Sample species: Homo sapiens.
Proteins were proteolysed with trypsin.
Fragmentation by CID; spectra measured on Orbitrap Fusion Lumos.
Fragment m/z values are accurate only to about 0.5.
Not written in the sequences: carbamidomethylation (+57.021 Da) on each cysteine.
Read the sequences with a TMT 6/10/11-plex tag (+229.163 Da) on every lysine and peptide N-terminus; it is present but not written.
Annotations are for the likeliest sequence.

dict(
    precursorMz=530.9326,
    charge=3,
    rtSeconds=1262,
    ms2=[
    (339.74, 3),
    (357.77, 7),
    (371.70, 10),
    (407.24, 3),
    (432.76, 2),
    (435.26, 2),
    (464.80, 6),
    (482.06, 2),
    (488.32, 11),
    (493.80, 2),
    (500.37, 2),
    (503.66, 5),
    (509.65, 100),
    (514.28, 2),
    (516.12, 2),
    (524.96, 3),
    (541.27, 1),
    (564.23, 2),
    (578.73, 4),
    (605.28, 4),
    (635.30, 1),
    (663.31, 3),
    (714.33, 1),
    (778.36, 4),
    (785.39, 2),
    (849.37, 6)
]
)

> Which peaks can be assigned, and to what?
564.23 y4; 663.31 y5; 778.36 y6; 849.37 y7; 605.28 b3; 371.70 b4 2+; 407.24 b5 2+; 464.80 b6 2+; 578.73 b8 2+; 488.32 b2-H2O; 524.96 precursor-H2O 3+

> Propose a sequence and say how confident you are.
EM[+15.9949]VHADVELM[+15.9949]R (prob. 99%)

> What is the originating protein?
GDP-mannose 4,6 dehydratase (GMDS, O60547), residues 357 to 367.

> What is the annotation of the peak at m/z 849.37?
The peak at m/z 849.37 is assigned to y7, which represents the last 7 residues (ADVELMR), charge 1+.

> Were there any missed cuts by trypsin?
Zero missed sites.

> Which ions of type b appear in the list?
b3, b4, b5, b6 and b8.